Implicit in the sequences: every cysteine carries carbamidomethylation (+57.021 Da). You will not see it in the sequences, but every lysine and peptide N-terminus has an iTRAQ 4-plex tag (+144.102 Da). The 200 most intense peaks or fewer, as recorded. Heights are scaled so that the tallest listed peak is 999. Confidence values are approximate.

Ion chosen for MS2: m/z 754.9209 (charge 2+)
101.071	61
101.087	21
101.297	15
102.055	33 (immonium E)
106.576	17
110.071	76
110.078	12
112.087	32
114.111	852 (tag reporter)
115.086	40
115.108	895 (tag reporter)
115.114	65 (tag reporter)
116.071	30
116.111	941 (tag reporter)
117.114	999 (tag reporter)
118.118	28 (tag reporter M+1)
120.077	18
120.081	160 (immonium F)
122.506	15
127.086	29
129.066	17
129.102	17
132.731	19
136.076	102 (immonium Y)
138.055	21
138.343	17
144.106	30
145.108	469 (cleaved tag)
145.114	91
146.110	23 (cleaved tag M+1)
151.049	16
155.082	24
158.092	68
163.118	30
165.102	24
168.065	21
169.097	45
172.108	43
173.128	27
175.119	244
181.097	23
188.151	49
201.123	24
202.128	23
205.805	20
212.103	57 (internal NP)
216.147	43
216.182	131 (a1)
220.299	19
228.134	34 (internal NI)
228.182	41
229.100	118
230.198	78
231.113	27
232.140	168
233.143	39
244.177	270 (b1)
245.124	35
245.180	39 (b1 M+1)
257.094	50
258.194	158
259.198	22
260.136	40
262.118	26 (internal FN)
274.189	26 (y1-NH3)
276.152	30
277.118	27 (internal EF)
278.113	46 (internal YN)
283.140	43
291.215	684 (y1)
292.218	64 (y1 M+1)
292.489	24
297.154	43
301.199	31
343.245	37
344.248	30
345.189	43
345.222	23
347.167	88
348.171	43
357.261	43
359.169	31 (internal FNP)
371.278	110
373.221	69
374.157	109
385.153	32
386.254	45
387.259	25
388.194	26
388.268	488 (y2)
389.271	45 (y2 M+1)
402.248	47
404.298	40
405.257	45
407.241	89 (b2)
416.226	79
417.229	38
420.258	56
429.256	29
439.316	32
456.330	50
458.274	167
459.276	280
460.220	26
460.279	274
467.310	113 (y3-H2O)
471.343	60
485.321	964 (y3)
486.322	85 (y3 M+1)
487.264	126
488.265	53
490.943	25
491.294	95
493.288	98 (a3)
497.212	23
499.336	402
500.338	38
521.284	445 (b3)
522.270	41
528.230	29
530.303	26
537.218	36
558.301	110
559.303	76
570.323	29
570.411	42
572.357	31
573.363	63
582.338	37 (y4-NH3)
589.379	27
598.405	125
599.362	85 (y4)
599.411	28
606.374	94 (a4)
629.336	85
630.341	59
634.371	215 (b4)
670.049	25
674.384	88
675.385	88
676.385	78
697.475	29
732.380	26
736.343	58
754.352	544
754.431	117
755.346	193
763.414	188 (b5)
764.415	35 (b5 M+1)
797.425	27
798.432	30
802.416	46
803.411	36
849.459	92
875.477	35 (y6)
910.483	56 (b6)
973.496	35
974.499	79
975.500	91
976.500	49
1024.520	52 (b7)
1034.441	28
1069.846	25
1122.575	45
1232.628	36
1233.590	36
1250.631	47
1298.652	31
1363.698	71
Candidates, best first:
  VYNIEFNPPK (0.99)
Monoisotopic mass: 1507.8278 Da; Mass error: -0.4 ppm; Explained intensity: 54%; Bond coverage: 9 of 9; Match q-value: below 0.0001; Protein: GTP:AMP phosphotransferase AK3, mitochondrial (Ak3, Q9WTP7)

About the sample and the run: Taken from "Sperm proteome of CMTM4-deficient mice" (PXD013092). Sample organism: Mus musculus. Recorded for this sample: material: sperm; itraq mix: Cmtm4 knockout and wild type. Peptides were generated by digestion with trypsin. Data were collected on Q Exactive.